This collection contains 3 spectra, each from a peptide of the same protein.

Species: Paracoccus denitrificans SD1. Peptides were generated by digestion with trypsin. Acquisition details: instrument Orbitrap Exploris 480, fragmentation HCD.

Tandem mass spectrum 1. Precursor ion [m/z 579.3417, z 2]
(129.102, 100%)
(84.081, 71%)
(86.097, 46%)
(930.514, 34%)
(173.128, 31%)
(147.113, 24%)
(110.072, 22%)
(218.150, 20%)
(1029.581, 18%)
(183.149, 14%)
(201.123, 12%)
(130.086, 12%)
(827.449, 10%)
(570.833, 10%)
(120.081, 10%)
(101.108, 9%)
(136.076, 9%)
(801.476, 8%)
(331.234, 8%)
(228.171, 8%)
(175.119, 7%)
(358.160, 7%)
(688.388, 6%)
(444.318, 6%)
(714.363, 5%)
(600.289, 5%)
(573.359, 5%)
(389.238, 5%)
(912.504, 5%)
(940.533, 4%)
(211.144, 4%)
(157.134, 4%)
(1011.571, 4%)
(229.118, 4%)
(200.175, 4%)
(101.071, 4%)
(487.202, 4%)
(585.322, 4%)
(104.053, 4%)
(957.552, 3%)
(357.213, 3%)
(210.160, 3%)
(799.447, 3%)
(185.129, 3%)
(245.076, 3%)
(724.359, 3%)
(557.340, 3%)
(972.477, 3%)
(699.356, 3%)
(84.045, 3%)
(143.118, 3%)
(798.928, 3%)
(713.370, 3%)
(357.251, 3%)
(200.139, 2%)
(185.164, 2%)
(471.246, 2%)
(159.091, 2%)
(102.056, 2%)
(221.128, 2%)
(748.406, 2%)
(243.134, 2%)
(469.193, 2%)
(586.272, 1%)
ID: KVELDELLAK (almost certain, 99%)
Assigned peaks: immonium E-H2O = 84.045 | immonium K-NH3 = 84.081 | immonium L/I = 86.097 | a1 = 101.108 | immonium E = 102.056 | y1-H2O = 129.102 | y1-NH3 = 130.086 | y1 = 147.113 | internal-LA-CO = 157.134 | internal-LA = 185.129 | y2-H2O = 200.139 | a2 = 200.175 | y2-NH3 = 201.123 | b2-H2O = 210.160 | b2-NH3 = 211.144 | y2 = 218.150 | b2 = 228.171 | internal-VE = 229.118 | internal-EL = 243.134 | internal-DE = 245.076 | y3 = 331.234 | b3 = 357.213 | internal-ELD = 358.160 | y4 = 444.318 | internal-LDEL = 471.246 | internal-ELDE = 487.202 | parent-NH3^2 = 570.833 | y5 = 573.359 | b5 = 585.322 | y6 = 688.388 | b6 = 714.363 | y7 = 801.476 | b7 = 827.449 | y8-H2O = 912.504 | y8 = 930.514 | b8 = 940.533 | b9 = 1011.571 | y9 = 1029.581

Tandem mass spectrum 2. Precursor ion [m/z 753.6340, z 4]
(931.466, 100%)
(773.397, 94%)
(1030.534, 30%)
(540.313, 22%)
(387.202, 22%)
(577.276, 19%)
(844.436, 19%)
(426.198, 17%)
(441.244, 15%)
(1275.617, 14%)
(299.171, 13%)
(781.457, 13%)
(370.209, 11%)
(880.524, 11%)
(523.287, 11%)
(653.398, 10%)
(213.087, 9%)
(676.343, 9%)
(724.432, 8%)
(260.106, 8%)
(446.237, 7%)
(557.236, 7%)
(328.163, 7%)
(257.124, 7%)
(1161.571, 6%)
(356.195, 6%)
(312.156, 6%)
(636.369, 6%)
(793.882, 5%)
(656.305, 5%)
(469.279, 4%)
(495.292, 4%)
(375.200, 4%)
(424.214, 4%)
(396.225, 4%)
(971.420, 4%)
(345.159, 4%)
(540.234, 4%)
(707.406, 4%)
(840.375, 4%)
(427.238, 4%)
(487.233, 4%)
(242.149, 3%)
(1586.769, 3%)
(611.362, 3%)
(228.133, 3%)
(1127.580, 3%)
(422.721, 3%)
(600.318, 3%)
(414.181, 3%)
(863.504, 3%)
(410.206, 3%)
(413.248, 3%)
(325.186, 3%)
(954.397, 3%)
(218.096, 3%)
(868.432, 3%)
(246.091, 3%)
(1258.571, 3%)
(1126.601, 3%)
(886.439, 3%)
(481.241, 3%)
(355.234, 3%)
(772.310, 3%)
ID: ALNAAVIAGVMQATNPDVNMVSAPVMAAER (almost certain, 99%)
Assigned peaks: internal-PD = 213.087 | internal-NM-CO = 218.096 | internal-LN = 228.133 | internal-AAV = 242.149 | internal-NM = 246.091 | internal-NAA = 257.124 | internal-MQ = 260.106 | b3 = 299.171 | internal-PDV = 312.156 | internal-VNM = 345.159 | internal-AAVI = 355.234 | internal-NAAV = 356.195 | b4 = 370.209 | y3 = 375.200 | y7^2 = 387.202 | a5 = 413.248 | y8^2 = 422.721 | internal-NPDV = 426.198 | b5 = 441.244 | y4 = 446.237 | b6-NH3 = 523.287 | b6 = 540.313 | internal-PDVNM = 557.236 | y5 = 577.276 | b7-NH3 = 636.369 | b7 = 653.398 | internal-PDVNMV = 656.305 | y6 = 676.343 | b8-NH3 = 707.406 | b8 = 724.432 | y7 = 773.397 | b9 = 781.457 | y15^2 = 793.882 | y8 = 844.436 | b10-NH3 = 863.504 | b10 = 880.524 | y9 = 931.466 | y10 = 1030.534 | y11 = 1161.571 | y12 = 1275.617 | y15 = 1586.769

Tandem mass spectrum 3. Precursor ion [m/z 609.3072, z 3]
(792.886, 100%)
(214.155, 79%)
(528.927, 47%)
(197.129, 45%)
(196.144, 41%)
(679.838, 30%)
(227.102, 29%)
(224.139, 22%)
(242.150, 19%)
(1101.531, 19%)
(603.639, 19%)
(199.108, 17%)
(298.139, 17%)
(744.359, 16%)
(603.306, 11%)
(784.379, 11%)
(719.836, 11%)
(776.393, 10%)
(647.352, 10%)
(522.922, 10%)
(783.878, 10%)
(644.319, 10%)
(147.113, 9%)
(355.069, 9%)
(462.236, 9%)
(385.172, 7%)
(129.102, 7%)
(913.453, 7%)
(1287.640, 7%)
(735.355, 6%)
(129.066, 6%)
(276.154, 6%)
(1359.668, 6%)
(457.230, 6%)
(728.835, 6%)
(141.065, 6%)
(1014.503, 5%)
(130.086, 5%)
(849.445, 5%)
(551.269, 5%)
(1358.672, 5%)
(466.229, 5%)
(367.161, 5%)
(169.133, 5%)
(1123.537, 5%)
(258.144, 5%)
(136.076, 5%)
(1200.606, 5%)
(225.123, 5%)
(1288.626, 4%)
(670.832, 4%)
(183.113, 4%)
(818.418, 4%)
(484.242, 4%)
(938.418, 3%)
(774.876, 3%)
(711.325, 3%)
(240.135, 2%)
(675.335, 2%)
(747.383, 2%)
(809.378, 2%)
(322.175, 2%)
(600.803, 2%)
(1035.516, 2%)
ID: QLPEASVSTHEGKWEK (almost certain, 99%)
Assigned peaks: y1-H2O = 129.102 | y1-NH3 = 130.086 | y1 = 147.113 | internal-PE-CO = 199.108 | a2 = 214.155 | b2-H2O = 224.139 | b2-NH3 = 225.123 | internal-PE = 227.102 | b2 = 242.150 | y2-H2O = 258.144 | y2 = 276.154 | internal-PEA = 298.139 | b3-NH3 = 322.175 | internal-PEAS = 385.172 | y7^2 = 457.230 | y3 = 462.236 | internal-PEASV = 484.242 | y14^3 = 528.927 | y9^2 = 551.269 | y10^2 = 600.803 | parent-H2O^3 = 603.306 | parent-NH3^3 = 603.639 | y11^2 = 644.319 | y5 = 647.352 | y12-H2O^2 = 670.832 | y12^2 = 679.838 | y13-H2O^2 = 735.355 | y13^2 = 744.359 | y6 = 776.393 | y14-H2O^2 = 783.878 | y14-NH3^2 = 784.379 | y14^2 = 792.886 | b9 = 913.453 | y8 = 1014.503 | y9 = 1101.531 | y10 = 1200.606 | y11 = 1287.640 | y12 = 1358.672 | y12 iso1 = 1359.668

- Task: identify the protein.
  D-3-phosphoglycerate dehydrogenase (Pden_0814, A1B082).

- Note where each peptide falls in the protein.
  QLPEASVSTHEGKWEK (117-132), KVELDELLAK (187-196), ALNAAVIAGVMQATNPDVNMVSAPVMAAER (366-395).

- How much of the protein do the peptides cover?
  Coverage 11% (56/529 residues).